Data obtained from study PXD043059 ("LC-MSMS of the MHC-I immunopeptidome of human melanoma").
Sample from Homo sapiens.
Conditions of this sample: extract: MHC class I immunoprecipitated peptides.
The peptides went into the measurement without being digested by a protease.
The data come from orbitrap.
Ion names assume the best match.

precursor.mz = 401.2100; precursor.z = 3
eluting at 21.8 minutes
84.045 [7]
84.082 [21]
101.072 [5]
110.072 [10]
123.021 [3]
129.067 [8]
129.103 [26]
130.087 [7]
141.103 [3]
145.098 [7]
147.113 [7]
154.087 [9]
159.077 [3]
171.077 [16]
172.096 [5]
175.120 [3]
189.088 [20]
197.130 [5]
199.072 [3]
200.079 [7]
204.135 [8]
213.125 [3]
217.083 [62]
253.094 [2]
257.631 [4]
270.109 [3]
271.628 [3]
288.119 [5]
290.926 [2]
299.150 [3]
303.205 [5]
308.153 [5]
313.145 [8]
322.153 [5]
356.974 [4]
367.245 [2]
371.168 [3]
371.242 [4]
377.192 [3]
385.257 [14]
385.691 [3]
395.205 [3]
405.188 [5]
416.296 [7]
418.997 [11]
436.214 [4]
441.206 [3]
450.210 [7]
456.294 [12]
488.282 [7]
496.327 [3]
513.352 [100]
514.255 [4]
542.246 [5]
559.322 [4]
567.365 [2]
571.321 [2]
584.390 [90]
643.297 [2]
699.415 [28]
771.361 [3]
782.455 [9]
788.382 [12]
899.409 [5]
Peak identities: y1 +K (147.11) | y2 +G (204.14) | y3 +V (303.21) | y5 +GQ (488.28) | y6 +A (559.32) | b4 (405.19) | b5 +H (542.25) | b5 2+ (271.63) | b6 +T (643.30) | b6 2+ (322.15) | b8 +AG (771.36) | b9 +Q (899.41) | b9 2+ (450.21) | y1-H2O (129.10) | y1-NH3 (130.09) | b6-H2O 2+ (313.15) | b9-H2O 2+ (441.21) | a1 (84.05) | a4 (377.19) | a5 (514.26) | parent-H2O 3+ (395.21) | imm(K-NH3) (84.08) | imm(Q) (101.07) | imm(H) (110.07)
Top candidate: (-17.03)-QGVHHTAGQVGK (almost certain, 99%)
Modifications: cyclisation to pyroglutamate on the N-terminus
Chemical formula: C51H80N18O16
Mass error: +6.8 ppm
Matched intensity: 25%
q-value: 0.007
Protein match: Suprabasin (SBSN, Q6UWP8)
Protein positions: 280-291
Observed mass: 1200.608 Da
Stretches of unproven order: Q1-H4